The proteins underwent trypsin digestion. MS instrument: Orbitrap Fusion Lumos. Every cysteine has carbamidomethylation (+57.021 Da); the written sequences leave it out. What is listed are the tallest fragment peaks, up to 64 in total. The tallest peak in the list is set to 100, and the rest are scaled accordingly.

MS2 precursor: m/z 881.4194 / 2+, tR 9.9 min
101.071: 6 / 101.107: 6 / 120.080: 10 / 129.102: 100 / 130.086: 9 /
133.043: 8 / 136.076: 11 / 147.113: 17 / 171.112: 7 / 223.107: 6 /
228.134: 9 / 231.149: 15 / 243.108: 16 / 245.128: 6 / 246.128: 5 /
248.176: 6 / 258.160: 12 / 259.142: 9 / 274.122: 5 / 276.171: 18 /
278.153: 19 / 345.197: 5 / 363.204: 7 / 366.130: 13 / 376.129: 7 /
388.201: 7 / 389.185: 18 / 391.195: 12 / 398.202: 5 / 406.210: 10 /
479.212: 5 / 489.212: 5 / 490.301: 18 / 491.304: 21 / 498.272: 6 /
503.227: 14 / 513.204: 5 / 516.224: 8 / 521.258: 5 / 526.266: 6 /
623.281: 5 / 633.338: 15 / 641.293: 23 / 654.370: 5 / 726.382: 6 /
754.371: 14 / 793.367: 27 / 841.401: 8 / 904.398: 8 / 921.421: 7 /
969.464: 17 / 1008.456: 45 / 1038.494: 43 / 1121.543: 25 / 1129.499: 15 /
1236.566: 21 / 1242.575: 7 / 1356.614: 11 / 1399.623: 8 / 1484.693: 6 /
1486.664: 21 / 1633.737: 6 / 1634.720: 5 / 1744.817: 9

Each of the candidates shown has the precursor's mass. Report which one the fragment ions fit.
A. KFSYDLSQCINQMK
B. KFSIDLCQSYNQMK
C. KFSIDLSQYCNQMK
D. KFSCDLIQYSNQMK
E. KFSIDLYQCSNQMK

The answer is KFSYDLSQCINQMK, option A. Number of matched b and y ions: 23 for A, 11 for B, 11 for C, 11 for D and 12 for E.

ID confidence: 0.99
Peak identities: 147.113 y(1); 278.153 y(2); 406.210 y(3); 633.338 y(5); 793.367 y(6); 921.421 y(7); 1008.456 y(8); 1121.543 y(9); 1236.566 y(10); 1399.623 y(11); 1486.664 y(12); 1633.737 y(13); 276.171 b(2); 363.204 b(3); 526.266 b(4); 641.293 b(5); 754.371 b(6); 841.401 b(7); 969.464 b(8); 1129.499 b(9); 1242.575 b(10); 1356.614 b(11); 1484.693 b(12); 129.102 y(1)-H2O; 130.086 y(1)-NH3; 388.201 y(3)-H2O; 389.185 y(3)-NH3; 503.227 y(4)-NH3; 904.398 y(7)-NH3; 258.160 b(2)-H2O; 259.142 b(2)-NH3; 345.197 b(3)-H2O; 623.281 b(5)-H2O; 101.107 a(1); 248.176 a(2); 498.272 a(4); 726.382 a(6); 228.134 internal IN; 243.108 internal NQ; 246.128 internal CI-CO; 274.122 internal CI; 366.130 internal SYD; 376.129 internal SQC; 479.212 internal SYDL; 489.212 internal LSQC; 516.224 internal QCIN; 101.071 imm(Q); 120.080 imm(F); 133.043 imm(C(cam)); 136.076 imm(Y)